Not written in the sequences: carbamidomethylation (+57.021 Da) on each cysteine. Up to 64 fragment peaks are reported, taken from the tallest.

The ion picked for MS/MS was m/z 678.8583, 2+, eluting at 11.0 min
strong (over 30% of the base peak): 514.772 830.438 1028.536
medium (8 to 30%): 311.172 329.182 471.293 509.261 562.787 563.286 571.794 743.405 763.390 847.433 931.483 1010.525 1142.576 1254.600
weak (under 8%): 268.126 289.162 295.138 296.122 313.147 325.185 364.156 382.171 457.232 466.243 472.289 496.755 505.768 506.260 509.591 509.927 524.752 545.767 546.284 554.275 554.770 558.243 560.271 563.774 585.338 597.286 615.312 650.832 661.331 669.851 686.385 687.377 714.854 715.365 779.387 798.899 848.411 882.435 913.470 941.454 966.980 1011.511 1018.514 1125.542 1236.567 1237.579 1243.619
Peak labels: b3-H2O+ (311.172) | int. PQV (325.185) | b3+ (329.182) | y9++ (466.243) | y4+ (471.293) | y10-H2O++ (505.768) | y10-NH3++ (506.260) | y10++ (514.772) | y11-H2O++ (562.787) | y11-NH3++ (563.286) | y11++ (571.794) | y5+ (585.338) | b6-NH3+ (597.286) | precursor-H2O++ (669.851) | y6+ (686.385) | y7+ (743.405) | y8+ (830.438) | y9-H2O+ (913.470) | y9+ (931.483) | y10-H2O+ (1010.525) | y10-NH3+ (1011.511) | y10+ (1028.536) | y11+ (1142.576) | y12+ (1243.619)
Candidates:
1) LTNPTSGTNPQVK - 99%
Chemical formula: C57H97N17O21
Calculated monoisotopic mass: 1355.7045 Da
Mass error: -1.8 ppm
Matched intensity: 70%
Bond coverage: 9 of 12
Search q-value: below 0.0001
Protein: Lipoprotein (MXAN_7039, Q1CWS1)
Position in protein: 385-397
Neutral mass: 1355.702 Da
Residues whose order the peaks leave open: P10-K13

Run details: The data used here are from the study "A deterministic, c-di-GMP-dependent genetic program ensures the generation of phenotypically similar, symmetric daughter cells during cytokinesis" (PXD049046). Species: Myxococcus xanthus. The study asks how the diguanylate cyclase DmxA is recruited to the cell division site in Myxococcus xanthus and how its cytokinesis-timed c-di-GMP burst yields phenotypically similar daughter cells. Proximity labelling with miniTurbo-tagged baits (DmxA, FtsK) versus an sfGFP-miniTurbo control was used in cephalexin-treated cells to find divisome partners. Digestion protease: trypsin. Fragmentation was carried out by HCD, with Orbitrap Exploris 480 as the instrument.